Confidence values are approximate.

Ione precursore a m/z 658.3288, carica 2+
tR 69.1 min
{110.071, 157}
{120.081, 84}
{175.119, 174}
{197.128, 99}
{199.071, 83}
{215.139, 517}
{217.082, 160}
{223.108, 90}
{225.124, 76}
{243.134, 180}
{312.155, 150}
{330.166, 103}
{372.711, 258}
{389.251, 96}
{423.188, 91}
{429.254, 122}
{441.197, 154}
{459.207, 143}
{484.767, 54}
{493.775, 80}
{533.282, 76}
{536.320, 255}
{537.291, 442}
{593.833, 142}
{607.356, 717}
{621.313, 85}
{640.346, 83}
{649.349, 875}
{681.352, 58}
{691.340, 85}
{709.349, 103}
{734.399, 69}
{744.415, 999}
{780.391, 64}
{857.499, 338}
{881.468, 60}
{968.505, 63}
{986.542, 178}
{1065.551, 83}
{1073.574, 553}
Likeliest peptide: SYPSFLAMRPF 90%
Chemical formula: C63H90N14O15S; Monoisotopic mass: 1314.6431 Da; Matched intensity: 7%; Bond coverage: 5 of 10; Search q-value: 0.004; Peptide ends: one end was not made by the enzyme; Order not shown by the fragments: S1-Y2, A7-F11
Peak labels:
{110.071, 157} <unassigned>
{120.081, 84} <immonium F>
{175.119, 174} <unassigned>
{197.128, 99} <unassigned>
{199.071, 83} <unassigned>
{215.139, 517} <unassigned>
{217.082, 160} <unassigned>
{223.108, 90} <a(2)>
{225.124, 76} <unassigned>
{243.134, 180} <unassigned>
{312.155, 150} <unassigned>
{330.166, 103} <unassigned>
{372.711, 258} <unassigned>
{389.251, 96} <unassigned>
{423.188, 91} <unassigned>
{429.254, 122} <unassigned>
{441.197, 154} <unassigned>
{459.207, 143} <unassigned>
{484.767, 54} <unassigned>
{493.775, 80} <unassigned>
{533.282, 76} <y(9)^2>
{536.320, 255} <unassigned>
{537.291, 442} <unassigned>
{593.833, 142} <unassigned>
{607.356, 717} <unassigned>
{621.313, 85} <y(5)>
{640.346, 83} <unassigned>
{649.349, 875} <unassigned>
{681.352, 58} <unassigned>
{691.340, 85} <unassigned>
{709.349, 103} <unassigned>
{734.399, 69} <y(6)>
{744.415, 999} <unassigned>
{780.391, 64} <unassigned>
{857.499, 338} <unassigned>
{881.468, 60} <y(7)>
{968.505, 63} <y(8)>
{986.542, 178} <unassigned>
{1065.551, 83} <y(9)>
{1073.574, 553} <unassigned>

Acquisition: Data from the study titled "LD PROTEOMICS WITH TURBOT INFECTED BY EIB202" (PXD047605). The biological source of the sample is Scophthalmus maximus. Experimental condition: material: liver lipid droplets; time: 48 hours post-injection; treatment: PBS injection (control). The peptides come from proteins digested with trypsin. Note that the data were acquired on Q Exactive HF with HCD fragmentation.